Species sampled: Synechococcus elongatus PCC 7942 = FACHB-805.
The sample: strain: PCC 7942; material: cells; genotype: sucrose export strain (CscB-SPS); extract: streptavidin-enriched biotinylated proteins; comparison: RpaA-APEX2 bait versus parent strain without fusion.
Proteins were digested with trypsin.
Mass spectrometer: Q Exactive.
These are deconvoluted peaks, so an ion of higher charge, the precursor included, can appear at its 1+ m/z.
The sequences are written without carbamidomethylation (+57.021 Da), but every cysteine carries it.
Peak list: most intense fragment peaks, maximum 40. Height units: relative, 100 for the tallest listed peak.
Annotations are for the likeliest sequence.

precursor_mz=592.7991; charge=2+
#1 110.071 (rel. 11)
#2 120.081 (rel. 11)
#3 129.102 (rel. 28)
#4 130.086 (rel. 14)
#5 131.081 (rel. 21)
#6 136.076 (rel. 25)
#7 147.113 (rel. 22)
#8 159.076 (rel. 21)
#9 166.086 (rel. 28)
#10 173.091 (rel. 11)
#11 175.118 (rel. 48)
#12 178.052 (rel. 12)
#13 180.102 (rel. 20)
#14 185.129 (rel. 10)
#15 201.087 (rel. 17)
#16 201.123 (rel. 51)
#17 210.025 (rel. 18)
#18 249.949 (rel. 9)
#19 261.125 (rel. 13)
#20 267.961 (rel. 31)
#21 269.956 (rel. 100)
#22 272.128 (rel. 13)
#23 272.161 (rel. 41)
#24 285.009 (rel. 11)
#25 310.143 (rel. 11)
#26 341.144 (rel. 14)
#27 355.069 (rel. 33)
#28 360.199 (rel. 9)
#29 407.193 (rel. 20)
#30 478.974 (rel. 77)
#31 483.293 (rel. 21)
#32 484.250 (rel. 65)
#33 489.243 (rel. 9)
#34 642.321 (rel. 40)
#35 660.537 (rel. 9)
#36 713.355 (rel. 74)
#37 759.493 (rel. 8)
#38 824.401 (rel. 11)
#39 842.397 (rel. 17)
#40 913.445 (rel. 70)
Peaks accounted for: 131.081 a2 | 159.076 b2 | 175.118 y1 | 272.161 b3 | 484.250 y4 | 642.321 y6 | 713.355 y7 | 842.397 y8
Top candidate: SAIAEAGTPPDR
Confidence: 99%
Mods: none; Formula: C49H81N15O19; Calculated mass: 1183.5833 Da; Error: +0.3 ppm; Share of listed intensity explained: 31%; Bond coverage: 7 of 11; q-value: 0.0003; Protein: Uncharacterized protein SED0024 (SED0024, Q79PG5); Position in protein: 63-74; Protein's organism: Synechococcus elongatus; Observed mass: 1183.584 Da